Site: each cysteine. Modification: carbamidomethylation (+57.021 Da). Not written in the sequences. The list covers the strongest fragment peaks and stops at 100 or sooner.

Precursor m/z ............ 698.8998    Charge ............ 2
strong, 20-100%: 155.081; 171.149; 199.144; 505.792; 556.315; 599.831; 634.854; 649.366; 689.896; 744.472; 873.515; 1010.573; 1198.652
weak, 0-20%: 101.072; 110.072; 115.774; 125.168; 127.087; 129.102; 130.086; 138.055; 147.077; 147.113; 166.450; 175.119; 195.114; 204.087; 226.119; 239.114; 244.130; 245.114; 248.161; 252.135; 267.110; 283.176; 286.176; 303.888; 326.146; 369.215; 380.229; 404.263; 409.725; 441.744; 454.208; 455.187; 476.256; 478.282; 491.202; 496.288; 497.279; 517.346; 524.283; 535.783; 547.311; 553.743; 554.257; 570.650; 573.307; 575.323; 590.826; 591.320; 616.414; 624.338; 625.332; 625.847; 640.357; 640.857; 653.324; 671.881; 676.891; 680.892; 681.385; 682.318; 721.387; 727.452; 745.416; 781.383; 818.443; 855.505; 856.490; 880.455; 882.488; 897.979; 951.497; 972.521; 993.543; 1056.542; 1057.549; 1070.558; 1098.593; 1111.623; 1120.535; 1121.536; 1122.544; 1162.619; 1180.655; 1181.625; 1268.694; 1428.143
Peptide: VVSTHEQVLRTK - 99%
Chemical formula: C60H105N19O19
Mass error: +1.2 ppm
Protein match: Keratin, type I cytoskeletal 14 (KRT14, P02533)
Measured neutral mass: 1395.785 Da
Order not fixed by the main ion series: none
Peak assignments: 599.831 y10++, 1198.652 y10+, 873.515 y7+, 171.149 a2+, 1010.573 y8+, 744.472 y6+, 199.144 b2+, 505.792 y8++, 556.315 y9++, 649.366 y11++, 689.896 parent-H2O++, 404.263 y3+, 110.072 immonium H, 517.346 y4+, 575.323 b10++, 1111.623 y9+, 590.826 y10-H2O++, 616.414 y5+, 129.102 y1-H2O+, 653.324 b6+, 496.288 a5+, 625.847 b11++, 781.383 b7+, 591.320 y10-NH3++, 880.455 b8+, 993.543 b9+, 856.490 y7-NH3+, 239.114 int. TH, 286.176 b3+, 524.283 b5+, 326.146 int. STH, 1181.625 y10-NH3+, 369.215 b4-H2O+, 147.113 y1+, 727.452 y6-NH3+, 855.505 y7-H2O+, 248.161 y2+, 455.187 int. STHE, 547.311 y9-H2O++, 625.332 a6+, 640.857 y11-NH3++, 267.110 int. HE, 640.357 y11-H2O++, 130.086 y1-NH3+, 101.072 immonium Q

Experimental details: The sample analysed here came from Homo sapiens. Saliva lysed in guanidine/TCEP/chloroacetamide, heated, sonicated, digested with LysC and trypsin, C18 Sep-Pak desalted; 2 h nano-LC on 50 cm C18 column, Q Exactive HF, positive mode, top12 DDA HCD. Experimental condition: material: stimulated saliva; extract: LysC and trypsin digest; method: nano-LC C18 reversed phase, Q Exactive HF, top12 DDA HCD. The sample was digested using trypsin. The data were collected using HCD fragmentation.